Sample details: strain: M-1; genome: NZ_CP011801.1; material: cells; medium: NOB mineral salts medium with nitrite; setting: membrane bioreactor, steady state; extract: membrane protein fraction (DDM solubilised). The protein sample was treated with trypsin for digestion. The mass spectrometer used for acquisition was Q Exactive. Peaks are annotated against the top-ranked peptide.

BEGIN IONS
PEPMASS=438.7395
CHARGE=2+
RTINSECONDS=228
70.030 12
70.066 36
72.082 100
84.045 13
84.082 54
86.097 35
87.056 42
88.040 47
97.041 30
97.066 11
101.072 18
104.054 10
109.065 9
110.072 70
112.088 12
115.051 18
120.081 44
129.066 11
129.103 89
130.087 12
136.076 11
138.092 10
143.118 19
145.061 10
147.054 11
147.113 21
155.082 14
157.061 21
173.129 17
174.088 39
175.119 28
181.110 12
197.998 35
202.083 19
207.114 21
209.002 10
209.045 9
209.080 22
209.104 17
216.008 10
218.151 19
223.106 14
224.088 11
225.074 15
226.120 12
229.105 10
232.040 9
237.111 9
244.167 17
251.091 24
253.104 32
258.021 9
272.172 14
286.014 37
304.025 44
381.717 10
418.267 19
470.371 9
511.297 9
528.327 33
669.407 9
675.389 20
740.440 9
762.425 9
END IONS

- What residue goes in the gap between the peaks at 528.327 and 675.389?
  Here the gap is 147.062, a match for phenylalanine (F) with its residue mass of 147.068.

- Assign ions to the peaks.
  147.113 (y1 +K); 244.167 (y2 +P); 528.327 (y4 +QR); 675.389 (y5 +F); 762.425 (y6 +S); 381.717 (y6++); 202.083 (b2 +NS); 129.103 (y1-H2O); 130.087 (y1-NH3); 511.297 (y4-NH3); 87.056 (a1); 174.088 (a2); 70.066 (immonium P); 84.045 (immonium Q-NH3); 84.082 (immonium K-NH3); 101.072 (immonium Q); 112.088 (immonium R-NH3); 120.081 (immonium F)

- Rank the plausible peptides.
  NSFQRPK [98%]